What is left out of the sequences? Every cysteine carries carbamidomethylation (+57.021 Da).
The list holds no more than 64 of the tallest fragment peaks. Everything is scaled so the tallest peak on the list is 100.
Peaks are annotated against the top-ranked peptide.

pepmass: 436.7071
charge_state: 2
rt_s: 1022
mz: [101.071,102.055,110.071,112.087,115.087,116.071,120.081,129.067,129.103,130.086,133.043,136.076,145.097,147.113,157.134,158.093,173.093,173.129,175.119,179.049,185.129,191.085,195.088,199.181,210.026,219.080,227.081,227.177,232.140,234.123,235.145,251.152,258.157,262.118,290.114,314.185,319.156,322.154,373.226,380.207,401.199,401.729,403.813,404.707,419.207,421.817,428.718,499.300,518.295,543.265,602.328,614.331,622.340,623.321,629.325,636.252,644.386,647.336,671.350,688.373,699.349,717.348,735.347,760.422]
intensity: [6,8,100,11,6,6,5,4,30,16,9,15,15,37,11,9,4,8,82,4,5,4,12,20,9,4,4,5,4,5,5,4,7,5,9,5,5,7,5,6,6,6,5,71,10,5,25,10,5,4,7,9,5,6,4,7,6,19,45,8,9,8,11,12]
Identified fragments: y1+ +R (175.119), y2+ +M[+15.9949] (322.154), y6+ (735.347), b2+ +HG (195.088), y1-NH3+ (158.093), y2-CH4SO+ (258.157), y4-CH4SO+ (499.300), y6-CH4SO+ (671.350), y6-H2O+ (717.348), precursor-CH4SO++ (404.707), immonium Q (101.071), immonium H (110.071), immonium R-NH3 (112.087)
Best candidate: HGDQLM[+15.9949]R, very likely
Precursor error: +3.0 ppm | Explained intensity: 46% | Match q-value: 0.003 | Protein's organism: Bombyx mori | Order not fixed by the main ion series: D3-L5

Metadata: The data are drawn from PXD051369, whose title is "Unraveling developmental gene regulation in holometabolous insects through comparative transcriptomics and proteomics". The sample originates from Bombyx mori. Proteins were proteolysed with trypsin. MS2 spectra: HCD, acquired on Orbitrap Exploris 480.